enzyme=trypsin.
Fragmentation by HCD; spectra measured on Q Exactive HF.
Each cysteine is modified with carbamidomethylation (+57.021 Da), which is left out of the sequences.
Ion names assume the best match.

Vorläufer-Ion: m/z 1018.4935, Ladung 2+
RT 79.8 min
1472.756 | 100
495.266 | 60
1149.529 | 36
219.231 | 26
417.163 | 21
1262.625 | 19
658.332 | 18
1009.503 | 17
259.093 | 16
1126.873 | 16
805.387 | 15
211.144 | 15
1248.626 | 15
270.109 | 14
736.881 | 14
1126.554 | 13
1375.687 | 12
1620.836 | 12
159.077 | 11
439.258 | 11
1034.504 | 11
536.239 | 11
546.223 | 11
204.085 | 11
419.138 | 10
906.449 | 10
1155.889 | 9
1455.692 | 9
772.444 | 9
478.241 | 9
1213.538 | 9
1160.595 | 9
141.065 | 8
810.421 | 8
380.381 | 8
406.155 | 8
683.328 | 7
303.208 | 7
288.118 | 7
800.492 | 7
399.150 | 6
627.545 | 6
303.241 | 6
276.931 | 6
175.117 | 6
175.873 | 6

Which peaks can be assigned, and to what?
495.266 = y4+; 658.332 = y5+ +Y; 805.387 = y6+ +F; 906.449 = y7+ +T; 1034.504 = y8+ +Q; 1149.529 = y9+ +D; 1262.625 = y10+ +I; 1375.687 = y11+ +L; 1472.756 = y12+ +P; 736.881 = y12++; 810.421 = y13++ +F; 159.077 = b2+ +GT; 288.118 = b3+ +E; 417.163 = b4+ +E; 478.241 = y4-NH3+; 141.065 = b2-H2O+; 270.109 = b3-H2O+; 399.150 = b4-H2O+; 546.223 = b5-H2O+; 1009.503 = prec-H2O++; 211.144 = internal PL; 259.093 = internal EE; 439.258 = internal PLID

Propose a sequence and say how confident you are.
GTEEFPLIDQTFYPNHK [0.99]

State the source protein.
Synapsin-1 (SYN1, P17600), residues 240 to 256.

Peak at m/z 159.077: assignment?
That peak, m/z 159.077, is b2+: the first 2 residues (GT), charge 1+.